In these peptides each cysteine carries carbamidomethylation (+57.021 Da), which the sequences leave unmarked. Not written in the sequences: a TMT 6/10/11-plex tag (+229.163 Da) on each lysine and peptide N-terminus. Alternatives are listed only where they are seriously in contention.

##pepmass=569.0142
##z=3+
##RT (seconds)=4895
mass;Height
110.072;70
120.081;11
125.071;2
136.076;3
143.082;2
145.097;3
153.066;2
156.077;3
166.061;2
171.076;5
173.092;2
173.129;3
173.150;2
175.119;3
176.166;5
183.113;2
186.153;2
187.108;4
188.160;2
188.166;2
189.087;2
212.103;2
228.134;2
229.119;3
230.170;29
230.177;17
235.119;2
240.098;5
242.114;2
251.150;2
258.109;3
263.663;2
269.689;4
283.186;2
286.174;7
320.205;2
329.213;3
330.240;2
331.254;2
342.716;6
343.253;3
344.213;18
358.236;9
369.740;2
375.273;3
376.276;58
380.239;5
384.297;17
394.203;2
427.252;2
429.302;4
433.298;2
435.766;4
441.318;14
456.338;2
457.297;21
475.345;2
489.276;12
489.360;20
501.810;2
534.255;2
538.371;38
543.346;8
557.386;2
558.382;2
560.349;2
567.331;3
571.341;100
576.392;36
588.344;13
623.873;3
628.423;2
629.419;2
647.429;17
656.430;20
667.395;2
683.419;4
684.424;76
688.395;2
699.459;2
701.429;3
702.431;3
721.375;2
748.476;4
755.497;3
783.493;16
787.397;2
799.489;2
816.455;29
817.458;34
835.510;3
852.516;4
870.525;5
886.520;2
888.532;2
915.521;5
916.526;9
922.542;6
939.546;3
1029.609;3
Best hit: NLNLVSSTASIK
ID confidence: confident, 99%
Mass error: +1.2 ppm; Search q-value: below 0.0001; Measured neutral mass: 1704.021 Da
Peak labels:
- internal-TA-CO, 145.10
- internal-ST-H2O, 171.08
- internal-TA, 173.09
- internal-VS, 187.11
- internal-ST, 189.09
- internal-LN, 228.13
- tag ion, 230.17
- b1, 344.21
- y1, 376.28
- a2, 429.30
- b2, 457.30
- y2, 489.36
- a3, 543.35
- y3-H2O, 558.38
- b3, 571.34
- y3, 576.39
- y4-H2O, 629.42
- y4, 647.43
- a4, 656.43
- b4-NH3, 667.40
- b4, 684.42
- y5, 748.48
- a5, 755.50
- b5, 783.49
- y6, 835.51
- b6-H2O, 852.52
- b6, 870.53
- y7, 922.54
- b7-H2O, 939.55

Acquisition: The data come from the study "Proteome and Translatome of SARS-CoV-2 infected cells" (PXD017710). Organism: Homo sapiens. Experimental condition: run type: fraction series; material: cells; fraction: 7. Enzyme: trypsin. The mass spectrometer used was Q Exactive HF, with HCD as the fragmentation method.